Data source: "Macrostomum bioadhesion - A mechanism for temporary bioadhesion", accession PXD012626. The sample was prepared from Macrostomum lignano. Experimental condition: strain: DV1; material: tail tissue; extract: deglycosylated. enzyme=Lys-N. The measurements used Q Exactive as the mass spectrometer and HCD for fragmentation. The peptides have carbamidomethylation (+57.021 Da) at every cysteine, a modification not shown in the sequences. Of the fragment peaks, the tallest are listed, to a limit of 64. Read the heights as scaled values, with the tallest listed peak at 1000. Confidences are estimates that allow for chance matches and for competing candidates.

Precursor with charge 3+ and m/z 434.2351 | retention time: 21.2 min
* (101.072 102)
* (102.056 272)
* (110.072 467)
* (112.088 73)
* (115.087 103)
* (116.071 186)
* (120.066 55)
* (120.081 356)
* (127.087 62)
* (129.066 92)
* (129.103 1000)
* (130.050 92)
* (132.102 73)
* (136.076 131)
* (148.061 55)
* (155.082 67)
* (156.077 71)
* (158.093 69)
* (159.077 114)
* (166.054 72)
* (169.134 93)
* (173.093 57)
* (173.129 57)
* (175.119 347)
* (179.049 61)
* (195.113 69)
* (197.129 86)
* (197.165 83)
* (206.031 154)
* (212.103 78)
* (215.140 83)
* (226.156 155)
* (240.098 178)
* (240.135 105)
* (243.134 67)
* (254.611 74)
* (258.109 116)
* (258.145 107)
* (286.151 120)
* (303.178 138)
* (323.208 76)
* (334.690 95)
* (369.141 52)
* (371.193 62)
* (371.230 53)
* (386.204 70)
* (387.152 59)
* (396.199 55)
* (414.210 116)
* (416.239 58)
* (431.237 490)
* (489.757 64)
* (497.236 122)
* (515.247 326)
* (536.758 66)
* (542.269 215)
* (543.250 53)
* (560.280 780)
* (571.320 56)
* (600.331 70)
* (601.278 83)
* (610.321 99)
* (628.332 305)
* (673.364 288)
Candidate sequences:
  KEQELLEQQR (firm)
Mods: none
Formula: C54H93N17O20
Bonds covered: 8 of 9
Precursor neutral mass: 1299.683 Da
Stretches of unproven order: K1-E2
Fragment matches:
mz,ion
101.072,immonium Q
102.056,immonium E
112.088,immonium R-NH3
158.093,y1-NH3
175.119,y1
240.135,b2-H2O
258.145,b2
286.151,y2-NH3
303.178,y2
369.141,internal-EQE-H2O
371.193,internal-QEL
386.204,b3
387.152,internal-EQE
414.210,y3-NH3
431.237,y3
497.236,b4-H2O
515.247,b4
542.269,y4-H2O
543.250,y4-NH3
560.280,y4
610.321,b5-H2O
628.332,b5
673.364,y5